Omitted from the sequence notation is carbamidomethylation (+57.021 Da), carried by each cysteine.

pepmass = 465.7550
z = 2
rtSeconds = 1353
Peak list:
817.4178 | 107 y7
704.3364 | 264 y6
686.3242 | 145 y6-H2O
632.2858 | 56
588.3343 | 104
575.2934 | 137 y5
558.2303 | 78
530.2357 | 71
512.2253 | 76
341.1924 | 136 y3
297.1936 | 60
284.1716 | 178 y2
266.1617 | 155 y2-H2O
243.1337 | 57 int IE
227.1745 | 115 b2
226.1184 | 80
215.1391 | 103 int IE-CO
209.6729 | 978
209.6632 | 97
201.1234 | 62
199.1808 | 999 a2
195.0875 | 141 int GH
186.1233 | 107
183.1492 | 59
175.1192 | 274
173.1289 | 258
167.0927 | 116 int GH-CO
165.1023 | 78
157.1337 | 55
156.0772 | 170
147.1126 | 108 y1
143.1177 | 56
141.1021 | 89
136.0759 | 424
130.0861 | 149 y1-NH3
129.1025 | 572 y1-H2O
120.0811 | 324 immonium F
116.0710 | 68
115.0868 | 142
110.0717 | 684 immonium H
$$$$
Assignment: IIESFGHK
Assignment confidence: 99%
Formula: C43H67N11O12
Calculated mass: 929.4971 Da
Mass error: -1.7 ppm
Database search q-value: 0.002
Source protein: Large ribosomal subunit protein uL13 (BOX15_Mlig027547g2, A0A267GD94)
Location: 196-203
Precursor neutral mass: 929.495 Da

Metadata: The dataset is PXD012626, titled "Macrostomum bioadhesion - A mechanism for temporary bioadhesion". The sample was taken from Macrostomum lignano. Protease: trypsin. Instrument and fragmentation method: Q Exactive, HCD.